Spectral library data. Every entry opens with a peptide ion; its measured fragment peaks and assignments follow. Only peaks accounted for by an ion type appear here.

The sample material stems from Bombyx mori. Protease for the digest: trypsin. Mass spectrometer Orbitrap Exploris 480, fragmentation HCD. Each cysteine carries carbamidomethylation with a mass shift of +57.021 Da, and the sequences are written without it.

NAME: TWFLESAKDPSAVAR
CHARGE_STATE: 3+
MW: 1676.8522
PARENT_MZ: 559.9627
158.0945; 9.2 [y1-NH3]
159.0926; 20.0 [imm. W]
175.1200; 49.5 [y1]
200.1414; 8.1 [AK internal]
233.1666; 33.5 [FL-CO internal]
260.1411; 71.9 [a2]
261.1610; 36.2 [FL internal]
288.1364; 41.0 [b2]
501.2777; 9.3 [y10^2]
565.8011; 8.8 [y11^2]
600.3508; 100.0 [y6]
622.3379; 9.8 [y12^2]
695.8709; 11.0 [y13^2]
696.3750; 11.9 [y13^2+i]
715.3791; 28.6 [y7]
843.4767; 17.3 [y8]
914.5212; 9.3 [y9]
1001.5433; 18.6 [y10]
1130.5892; 11.9 [y11]
$$$$
How sure: secure, 99%